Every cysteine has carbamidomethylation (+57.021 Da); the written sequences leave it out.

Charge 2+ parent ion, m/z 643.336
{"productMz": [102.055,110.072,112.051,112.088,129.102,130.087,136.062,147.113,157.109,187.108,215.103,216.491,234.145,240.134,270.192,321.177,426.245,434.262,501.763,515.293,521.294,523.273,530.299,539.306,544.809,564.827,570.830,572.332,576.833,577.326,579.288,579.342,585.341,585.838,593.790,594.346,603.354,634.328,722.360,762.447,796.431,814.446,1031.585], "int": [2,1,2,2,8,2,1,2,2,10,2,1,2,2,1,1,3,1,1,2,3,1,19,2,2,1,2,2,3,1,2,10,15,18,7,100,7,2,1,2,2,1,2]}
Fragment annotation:
147.11 y1
234.15 y2
762.45 y7
270.19 b2
129.10 y1-H2O
130.09 y1-NH3
1031.59 y10-H3PO4
426.25 b4-H3PO4
521.29 b10-H3PO4^2
594.35 precursor-H3PO4^2
634.33 precursor-H2O^2
112.09 Imm-R-NH3
Likeliest peptide: RLSS(+79.97)LRASTSK, 65%; or RLS(+79.97)SLRASTSK, 30%
Source protein: Small ribosomal subunit protein eS6 (RPS6, P62753) | Protein positions: 233-243 | Taxon: Homo sapiens

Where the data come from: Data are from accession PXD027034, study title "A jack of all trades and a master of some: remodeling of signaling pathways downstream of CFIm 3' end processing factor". The origin of the sample is Homo sapiens. Recorded for this sample: material: cultured cells (cell line). Instrument: Q Exactive HF.